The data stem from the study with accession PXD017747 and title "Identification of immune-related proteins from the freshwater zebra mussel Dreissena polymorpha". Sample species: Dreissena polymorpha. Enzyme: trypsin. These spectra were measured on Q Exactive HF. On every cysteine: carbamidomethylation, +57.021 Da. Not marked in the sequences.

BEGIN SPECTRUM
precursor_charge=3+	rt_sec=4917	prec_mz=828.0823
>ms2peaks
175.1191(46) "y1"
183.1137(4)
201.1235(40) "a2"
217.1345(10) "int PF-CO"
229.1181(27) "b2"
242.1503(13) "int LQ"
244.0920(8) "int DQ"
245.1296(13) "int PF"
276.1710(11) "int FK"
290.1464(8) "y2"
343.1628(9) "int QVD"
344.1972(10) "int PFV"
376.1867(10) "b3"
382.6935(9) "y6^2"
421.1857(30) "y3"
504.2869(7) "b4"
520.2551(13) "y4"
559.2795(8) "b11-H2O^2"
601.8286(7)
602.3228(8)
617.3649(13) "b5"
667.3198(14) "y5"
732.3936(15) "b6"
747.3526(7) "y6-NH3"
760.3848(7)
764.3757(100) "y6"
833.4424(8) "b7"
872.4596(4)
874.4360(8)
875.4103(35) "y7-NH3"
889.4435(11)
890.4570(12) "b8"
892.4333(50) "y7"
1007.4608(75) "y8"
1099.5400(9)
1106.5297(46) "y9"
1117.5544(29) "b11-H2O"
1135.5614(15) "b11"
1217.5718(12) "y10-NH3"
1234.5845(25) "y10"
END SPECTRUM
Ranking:
1. DLFKLDTGSGTLQVDQPFVMDR (confidence 99%)
Modified residues: none; Calculated monoisotopic mass: 2481.2210 Da; Mass error: +1.6 ppm; Share of listed intensity explained: 93%; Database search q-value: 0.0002; Protein match: SHSP domain-containing protein (DPMN_013538, A0A9D4S2L9); Protein positions: 56-77